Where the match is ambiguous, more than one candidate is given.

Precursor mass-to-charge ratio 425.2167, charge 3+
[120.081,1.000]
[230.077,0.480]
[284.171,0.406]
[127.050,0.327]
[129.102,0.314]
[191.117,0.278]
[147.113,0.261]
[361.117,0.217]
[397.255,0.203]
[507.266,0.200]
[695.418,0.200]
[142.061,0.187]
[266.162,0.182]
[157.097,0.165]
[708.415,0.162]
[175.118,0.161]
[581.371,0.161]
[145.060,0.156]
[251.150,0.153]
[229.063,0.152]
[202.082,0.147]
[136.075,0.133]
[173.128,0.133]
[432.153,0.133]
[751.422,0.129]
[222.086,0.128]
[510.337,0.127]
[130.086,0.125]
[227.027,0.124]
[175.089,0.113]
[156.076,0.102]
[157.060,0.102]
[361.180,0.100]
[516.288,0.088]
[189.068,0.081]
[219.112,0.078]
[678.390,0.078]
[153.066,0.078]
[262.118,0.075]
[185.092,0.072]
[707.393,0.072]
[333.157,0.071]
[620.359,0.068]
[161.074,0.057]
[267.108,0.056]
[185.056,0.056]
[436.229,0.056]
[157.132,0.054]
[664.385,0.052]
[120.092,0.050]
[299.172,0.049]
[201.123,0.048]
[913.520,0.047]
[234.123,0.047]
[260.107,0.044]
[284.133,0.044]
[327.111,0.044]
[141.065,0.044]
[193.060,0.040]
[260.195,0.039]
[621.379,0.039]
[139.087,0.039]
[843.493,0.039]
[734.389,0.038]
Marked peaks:
  120.081 imm F
  129.102 y1-H2O+
  130.086 y1-NH3+
  145.060 a1+
  147.113 y1+
  161.074 internal GM-CO
  189.068 internal GM
  191.117 internal AF-CO
  202.082 a2+
  219.112 internal AF
  230.077 b2+
  234.123 internal FN-CO
  251.150 internal IH
  260.107 internal GMA
  262.118 internal FN
  266.162 y2-H2O+
  284.171 y2+
  299.172 internal NAL
  333.157 internal AFN
  361.117 b3+
  397.255 y3+
  432.153 b4+
  510.337 y4+
  581.371 y5+
  678.390 y6-NH3+
  695.418 y6+
  913.520 y8+
Best hit: (cam)-DGMAFNALIHK (75%)
Precursor neutral mass: 1272.628 Da

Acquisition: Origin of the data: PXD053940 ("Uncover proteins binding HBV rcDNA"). Source species: Homo sapiens. Proteolytic enzyme: trypsin. Tandem mass spectra were obtained on Orbitrap Exploris 480 by means of HCD fragmentation.